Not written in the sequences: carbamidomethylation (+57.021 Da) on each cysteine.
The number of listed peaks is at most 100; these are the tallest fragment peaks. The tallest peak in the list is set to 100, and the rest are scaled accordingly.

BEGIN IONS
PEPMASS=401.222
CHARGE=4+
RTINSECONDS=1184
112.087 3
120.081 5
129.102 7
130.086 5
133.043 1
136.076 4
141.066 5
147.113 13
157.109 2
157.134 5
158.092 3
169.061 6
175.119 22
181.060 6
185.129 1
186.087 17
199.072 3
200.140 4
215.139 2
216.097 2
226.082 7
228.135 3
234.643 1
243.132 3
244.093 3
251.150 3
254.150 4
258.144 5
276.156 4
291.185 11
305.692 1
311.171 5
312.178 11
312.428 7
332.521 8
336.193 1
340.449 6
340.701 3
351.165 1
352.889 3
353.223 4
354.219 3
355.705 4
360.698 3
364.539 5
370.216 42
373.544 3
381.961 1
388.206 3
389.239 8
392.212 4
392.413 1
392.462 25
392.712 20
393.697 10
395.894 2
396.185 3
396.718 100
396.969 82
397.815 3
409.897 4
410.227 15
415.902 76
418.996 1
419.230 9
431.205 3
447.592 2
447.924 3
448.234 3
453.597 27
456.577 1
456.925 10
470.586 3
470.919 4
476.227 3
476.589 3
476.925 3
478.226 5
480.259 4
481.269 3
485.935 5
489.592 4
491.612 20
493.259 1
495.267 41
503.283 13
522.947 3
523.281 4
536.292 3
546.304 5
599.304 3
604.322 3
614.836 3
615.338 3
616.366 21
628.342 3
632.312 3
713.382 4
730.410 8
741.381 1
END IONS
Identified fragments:
396.718,precursor-18^4
396.969,precursor-17^4
415.902,y9^3
370.216,y8^3
453.597,y10^3
175.119,y1
491.612,y11^3
291.185,y4^2
312.178,y9^4
332.521,y7^3
226.082,b2-18
312.428,y9^4 isotope
340.449,y10^4
546.304,y8-17^2
355.705,y5^2
200.140,internal-NI-28
158.092,y1-17
228.135,internal-NI
476.227,b4-18
112.087,immonium R-17
244.093,b2
251.150,internal-IH
340.701,y10^4 isotope
615.338,y9-17^2 isotope
614.836,y9-17^2
536.292,internal-HLRE
476.925,b11^3 isotope
243.132,internal-EL
476.589,b11^3
215.139,internal-EL-28
216.097,a2
157.109,y1-18
234.643,y3^2
Hits:
1. ENIHLREELHRR (prob. 99%)
Calculated mass: 1600.8546 Da
Matched intensity: 55%
Protein match: ERC protein 2 (ERC2, O15083)
Position in protein: 352-363
Order taken from the database: R6-E7, H10-R11

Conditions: The specimen is from Homo sapiens. Sample details: strain: U2OS; extract: His10-SUMO-2 conjugate purification (denaturing). The digest was prepared with trypsin. MS2 fragmentation method: HCD.